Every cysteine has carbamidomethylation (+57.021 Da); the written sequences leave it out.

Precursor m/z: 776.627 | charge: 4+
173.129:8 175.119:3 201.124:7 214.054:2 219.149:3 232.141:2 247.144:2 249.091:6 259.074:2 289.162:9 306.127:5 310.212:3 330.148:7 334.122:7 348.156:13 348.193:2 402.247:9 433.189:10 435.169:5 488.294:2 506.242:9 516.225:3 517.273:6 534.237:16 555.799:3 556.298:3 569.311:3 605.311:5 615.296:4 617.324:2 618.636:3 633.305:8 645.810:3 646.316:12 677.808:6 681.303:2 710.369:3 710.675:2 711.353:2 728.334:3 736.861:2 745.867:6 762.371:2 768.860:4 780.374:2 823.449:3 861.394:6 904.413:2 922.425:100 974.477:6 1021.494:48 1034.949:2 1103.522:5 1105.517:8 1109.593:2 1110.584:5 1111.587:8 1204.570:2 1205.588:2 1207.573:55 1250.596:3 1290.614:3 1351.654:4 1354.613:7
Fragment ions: {"y1 +R": 175.12, "y5": 617.32, "y7 +DE": 861.39, "y8 +L": 974.48, "y9 +E": 1103.52, "y10 +F": 1250.60, "y17(2+)": 1034.95, "b6": 710.37, "b7 +I": 823.45, "b16(3+)": 618.64, "b18(3+) +FE": 710.68}
Peptide: KPCPVQIVLAHEDDHNFELDEEALER
ID confidence: 0.90
Alternative assignments: -
Modifications: only the fixed ones
Calculated monoisotopic mass: 3102.4717 Da
Share of listed intensity explained: 8%
Order not fixed by the main ion series: K1-Q6, V8-L9, A10-N16, D20-E21, E22-E25

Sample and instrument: Taxon: Rattus norvegicus. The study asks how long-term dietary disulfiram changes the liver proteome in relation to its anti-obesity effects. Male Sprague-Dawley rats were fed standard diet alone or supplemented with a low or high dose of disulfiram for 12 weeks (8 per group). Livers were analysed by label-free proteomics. Sample details: strain: Sprague-Dawley; material: liver; treatment: disulfiram; dose: 100 mg/kg body weight; medium: standard diet; time: 12 weeks. Proteolysis was carried out with trypsin. The peptide ions were fragmented by HCD; the mass spectrometer was Q Exactive.